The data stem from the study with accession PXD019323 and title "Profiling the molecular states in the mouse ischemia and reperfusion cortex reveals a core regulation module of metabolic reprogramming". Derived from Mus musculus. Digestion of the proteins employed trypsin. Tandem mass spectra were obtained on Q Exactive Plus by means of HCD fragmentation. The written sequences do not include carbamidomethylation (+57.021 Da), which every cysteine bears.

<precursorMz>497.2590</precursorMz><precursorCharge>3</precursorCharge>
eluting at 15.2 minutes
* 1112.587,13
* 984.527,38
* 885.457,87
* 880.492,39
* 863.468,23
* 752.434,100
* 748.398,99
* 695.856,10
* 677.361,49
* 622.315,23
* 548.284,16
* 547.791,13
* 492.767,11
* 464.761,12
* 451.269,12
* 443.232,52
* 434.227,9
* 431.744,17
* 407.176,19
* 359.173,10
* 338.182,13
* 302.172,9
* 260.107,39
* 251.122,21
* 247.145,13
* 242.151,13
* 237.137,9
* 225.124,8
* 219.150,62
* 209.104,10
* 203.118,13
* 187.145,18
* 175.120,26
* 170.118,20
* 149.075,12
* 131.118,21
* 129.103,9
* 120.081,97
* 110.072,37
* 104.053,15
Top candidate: VFMQVHASK(+86.04)SNR
ID confidence: 85%
Other candidates: nothing close
Modified residues: hydroxyisobutyrylation on K9
Formula: C64H104N20O19S
Calculated mass: 1488.7507 Da
Share of listed intensity explained: 69%
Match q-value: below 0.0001
Protein: Mitochondrial adenyl nucleotide antiporter SLC25A23 (Slc25a23, Q6GQS1)
Protein's organism: Mus musculus
Order not shown by the fragments: S8-N11
Matched peaks:
* 1112.587,13 "y9"
* 984.527,38 "y8"
* 885.457,87 "y7"
* 880.492,39 "?"
* 863.468,23 "?"
* 752.434,100 "?"
* 748.398,99 "y6"
* 695.856,10 "y11^2"
* 677.361,49 "y5"
* 622.315,23 "y10^2"
* 548.284,16 "y9-NH3^2"
* 547.791,13 "y9-H2O^2"
* 492.767,11 "y8^2"
* 464.761,12 "?"
* 451.269,12 "?"
* 443.232,52 "y7^2"
* 434.227,9 "y7-H2O^2"
* 431.744,17 "?"
* 407.176,19 "internal-FMQ"
* 359.173,10 "y3-NH3"
* 338.182,13 "?"
* 302.172,9 "internal-SK(+86.04)"
* 260.107,39 "internal-MQ"
* 251.122,21 "?"
* 247.145,13 "b2"
* 242.151,13 "?"
* 237.137,9 "internal-VH"
* 225.124,8 "?"
* 219.150,62 "a2"
* 209.104,10 "internal-HA"
* 203.118,13 "?"
* 187.145,18 "?"
* 175.120,26 "y1"
* 170.118,20 "?"
* 149.075,12 "?"
* 131.118,21 "?"
* 129.103,9 "?"
* 120.081,97 "immonium F"
* 110.072,37 "immonium H"
* 104.053,15 "immonium M"